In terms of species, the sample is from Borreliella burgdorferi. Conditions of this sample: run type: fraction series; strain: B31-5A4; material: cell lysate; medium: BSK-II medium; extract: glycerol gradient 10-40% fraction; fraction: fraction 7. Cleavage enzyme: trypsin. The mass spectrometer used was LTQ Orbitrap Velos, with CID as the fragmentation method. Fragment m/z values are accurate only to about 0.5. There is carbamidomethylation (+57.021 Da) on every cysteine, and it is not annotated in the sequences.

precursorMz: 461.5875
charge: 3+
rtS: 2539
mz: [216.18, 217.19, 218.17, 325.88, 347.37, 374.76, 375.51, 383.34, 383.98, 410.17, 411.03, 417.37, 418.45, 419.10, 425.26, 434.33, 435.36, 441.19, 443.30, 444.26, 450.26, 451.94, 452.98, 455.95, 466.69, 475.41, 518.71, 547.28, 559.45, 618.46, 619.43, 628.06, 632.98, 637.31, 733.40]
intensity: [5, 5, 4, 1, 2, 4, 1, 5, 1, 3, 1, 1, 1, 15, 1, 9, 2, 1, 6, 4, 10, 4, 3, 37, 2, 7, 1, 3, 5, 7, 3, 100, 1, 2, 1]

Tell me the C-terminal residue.
R = arginine.

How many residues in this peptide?
Residue count: 12.

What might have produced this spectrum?
KHRVEDALSATR
Estimated confidence: 0.99

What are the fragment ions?
383.34 [b6++], 419.10 [b7++ or y11+++], 434.33 [y4], 435.36 [y4 isotope], 455.95 [precursor-H2O+++], 475.41 [b8++], 547.28 [y5], 559.45 [y10++], 618.46 [y6], 619.43 [y6 isotope], 628.06 [y11++]

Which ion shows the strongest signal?
The ion y11++ gives the peak at m/z 628.06; it corresponds to the last 11 residues (HRVEDALSATR), charge 2+.

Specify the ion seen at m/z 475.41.
Peak m/z 475.41 -> b8++: the first 8 residues (KHRVEDAL), charge 2+.

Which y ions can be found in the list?
y4, y5, y6, y10 and y11.

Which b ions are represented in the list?
b6 and b8.